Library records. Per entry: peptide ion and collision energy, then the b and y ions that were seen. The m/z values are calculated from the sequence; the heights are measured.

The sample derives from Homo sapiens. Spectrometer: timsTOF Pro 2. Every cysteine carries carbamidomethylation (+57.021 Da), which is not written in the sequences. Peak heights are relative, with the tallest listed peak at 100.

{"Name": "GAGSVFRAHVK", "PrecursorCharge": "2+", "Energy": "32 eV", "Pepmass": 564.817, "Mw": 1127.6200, "ms2": [[246.181, 32, "y2"], [372.188, 24, "b5"], [383.240, 23, "y3"], [454.277, 46, "y4"], [519.256, 33, "b6"], [610.378, 47, "y5"], [675.357, 27, "b7"], [746.394, 18, "b8"], [757.447, 40, "y6"], [856.515, 33, "y7"], [883.453, 100, "b9"], [943.547, 43, "y8"], [982.522, 19, "b10"], [1000.569, 21, "y9"]]}

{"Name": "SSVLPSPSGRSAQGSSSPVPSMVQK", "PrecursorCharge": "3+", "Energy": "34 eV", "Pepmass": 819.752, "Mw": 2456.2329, "ms2": [[274.140, 70, "b3"], [275.171, 61, "y2"], [387.224, 89, "b4"], [484.277, 81, "b5"], [528.278, 57, "b11 2+"], [571.309, 34, "b6"], [627.826, 82, "b13 2+"], [689.365, 47, "y6"], [699.852, 15, "b15 2+"], [743.368, 67, "b16 2+"], [786.884, 100, "b17 2+"], [823.420, 77, "y16 2+"], [884.945, 64, "b19 2+"], [885.486, 34, "y8"], [943.973, 38, "y19 2+"], [972.518, 41, "y9"], [1036.016, 63, "y21 2+"], [1092.557, 23, "y22 2+"], [1126.585, 42, "b12"], [1185.608, 51, "y24 2+"]]}

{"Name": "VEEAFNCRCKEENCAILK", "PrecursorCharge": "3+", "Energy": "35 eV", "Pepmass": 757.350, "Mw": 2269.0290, "ms2": [[847.434, 23, "y7"], [847.892, 91, "y13 2+"], [921.426, 100, "y14 2+"], [949.385, 71, "b15 2+"], [976.477, 42, "y8"], [1005.927, 55, "b16 2+"], [1021.466, 66, "y16 2+"], [1085.988, 98, "y17 2+"]]}

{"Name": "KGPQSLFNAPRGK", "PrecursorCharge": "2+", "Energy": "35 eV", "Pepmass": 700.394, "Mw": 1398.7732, "ms2": [[457.288, 72, "y4"], [498.267, 61, "b5"], [528.325, 100, "y5"], [611.351, 14, "b6"], [758.420, 65, "b7"], [789.437, 39, "y7"], [902.521, 46, "y8"], [989.553, 42, "y9"], [1271.686, 27, "y12"]]}

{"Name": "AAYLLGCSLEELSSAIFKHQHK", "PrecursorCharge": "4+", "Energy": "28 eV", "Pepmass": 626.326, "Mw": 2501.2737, "ms2": [[306.145, 41, "b3"], [412.730, 45, "y6 2+"], [419.229, 53, "b4"], [589.334, 57, "b6"], [648.365, 76, "y11 2+"], [712.886, 40, "y12 2+"], [777.407, 100, "y13 2+"], [833.949, 51, "y14 2+"], [836.397, 34, "b8"], [877.465, 11, "y15 2+"], [949.481, 30, "b9"], [985.991, 21, "y17 2+"], [1042.533, 38, "y18 2+"]]}

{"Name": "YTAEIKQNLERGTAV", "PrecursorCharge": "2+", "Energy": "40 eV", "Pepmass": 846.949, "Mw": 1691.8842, "ms2": [[336.155, 56, "b3"], [503.294, 81, "y5"], [578.282, 72, "b5"], [632.336, 100, "y6"], [745.420, 85, "y7"], [834.436, 61, "b7"], [859.463, 31, "y8"], [948.479, 43, "b8"], [987.522, 52, "y9"], [1061.563, 42, "b9"], [1115.617, 42, "y10"]]}

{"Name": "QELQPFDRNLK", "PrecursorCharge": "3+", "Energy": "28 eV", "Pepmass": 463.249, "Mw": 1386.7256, "ms2": [[374.240, 63, "y3"], [445.248, 100, "y7 2+"], [530.341, 23, "y4"], [564.775, 79, "b9 2+"], [630.341, 42, "y10 2+"], [645.368, 60, "y5"], [743.372, 48, "b6"], [792.436, 52, "y6"], [889.489, 31, "y7"], [1017.548, 27, "y8"]]}

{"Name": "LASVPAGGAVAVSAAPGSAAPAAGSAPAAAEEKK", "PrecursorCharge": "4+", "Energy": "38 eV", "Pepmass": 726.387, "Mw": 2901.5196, "ms2": [[272.160, 18, "b3"], [275.208, 11, "y2"], [338.187, 21, "y6 2+"], [371.229, 24, "b4"], [373.706, 19, "y7 2+"], [404.250, 30, "y3"], [422.232, 59, "y8 2+"], [468.282, 7, "b5"], [529.777, 5, "y11 2+"], [533.293, 18, "y4"], [539.319, 14, "b6"], [565.296, 21, "y12 2+"], [596.340, 15, "b7"], [600.815, 21, "y13 2+"], [604.330, 25, "y5"], [649.341, 62, "y14 2+"], [653.362, 19, "b8"], [675.367, 38, "y6"], [684.859, 28, "y15 2+"], [720.378, 23, "y16 2+"], [724.399, 20, "b9"], [746.404, 23, "y7"], [763.894, 28, "y17 2+"], [792.405, 23, "y18 2+"], [823.467, 25, "b10"], [840.931, 100, "y19 2+"], [843.457, 82, "y8"], [876.450, 52, "y20 2+"], [894.504, 46, "b11"], [911.968, 23, "y21 2+"], [914.494, 29, "y9"], [955.484, 27, "y22 2+"], [993.573, 12, "b12"], [1001.526, 15, "y10"], [1005.019, 11, "y23 2+"], [1040.537, 10, "y24 2+"], [1058.548, 22, "y11"], [1080.605, 24, "b13"], [1090.071, 16, "y25 2+"], [1125.590, 16, "y26 2+"], [1129.585, 23, "y12"], [1151.642, 16, "b14"], [1182.611, 15, "y28 2+"], [1200.622, 14, "y13"], [1222.679, 11, "b15"], [1297.675, 45, "y14"], [1368.712, 13, "y15"], [1583.802, 12, "y18"], [1680.855, 10, "y19"]]}